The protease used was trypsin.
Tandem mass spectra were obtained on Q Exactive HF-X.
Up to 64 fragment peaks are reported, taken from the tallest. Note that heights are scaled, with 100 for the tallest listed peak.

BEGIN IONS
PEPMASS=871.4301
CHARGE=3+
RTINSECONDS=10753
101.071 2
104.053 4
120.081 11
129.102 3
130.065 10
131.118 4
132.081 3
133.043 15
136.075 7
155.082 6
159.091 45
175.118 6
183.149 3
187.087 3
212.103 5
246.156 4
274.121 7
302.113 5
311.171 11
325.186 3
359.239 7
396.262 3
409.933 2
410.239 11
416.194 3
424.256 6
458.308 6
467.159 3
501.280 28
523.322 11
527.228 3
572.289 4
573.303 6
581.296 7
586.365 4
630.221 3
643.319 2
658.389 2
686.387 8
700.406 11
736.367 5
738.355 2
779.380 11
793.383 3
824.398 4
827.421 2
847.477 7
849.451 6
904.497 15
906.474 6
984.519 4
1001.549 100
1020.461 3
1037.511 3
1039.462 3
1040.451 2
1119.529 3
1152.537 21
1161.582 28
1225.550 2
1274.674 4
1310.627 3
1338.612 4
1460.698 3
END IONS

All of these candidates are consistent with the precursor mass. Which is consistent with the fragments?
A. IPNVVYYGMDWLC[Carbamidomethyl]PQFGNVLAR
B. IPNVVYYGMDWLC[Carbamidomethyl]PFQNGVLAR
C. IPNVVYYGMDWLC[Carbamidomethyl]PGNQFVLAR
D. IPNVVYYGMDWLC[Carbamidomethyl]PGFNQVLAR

D, IPNVVYYGMDWLC[Carbamidomethyl]PGFNQVLAR. Counting the matched b and y ions gives 19 for A, 19 for B, 20 for C and 22 for D.

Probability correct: 99%
Peak assignments: Imm-Q = 101.071, Imm-M = 104.053, Imm-F = 120.081, Imm-C(cam) = 133.043, Imm-Y = 136.075, internal PG = 155.082, Imm-W = 159.091, y1 = 175.118, a2 = 183.149, internal PN = 212.103, y2 = 246.156, internal LC[Carbamidomethyl] = 274.121, internal DW = 302.113, internal PNV = 311.171, b3 = 325.186, y3 = 359.239, a4 = 396.262, internal PNVV = 410.239, internal PGFN = 416.194, b4 = 424.256, y4 = 458.308, internal YGMD = 467.159, y9²⁺ = 501.280, b5 = 523.322, internal PNVVY = 573.303, y10²⁺ = 581.296, y5 = 586.365, internal PGFNQV = 643.319, a6 = 658.389, b6 = 686.387, y6 = 700.406, internal PNVVYY = 736.367, y13-H2O²⁺ = 779.380, y7 = 847.477, b7 = 849.451, y8 = 904.497, b8 = 906.474, y9-NH3 = 984.519, y9 = 1001.549, b9 = 1037.511, b10 = 1152.537, y10 = 1161.582, y11 = 1274.674, a11 = 1310.627, b11 = 1338.612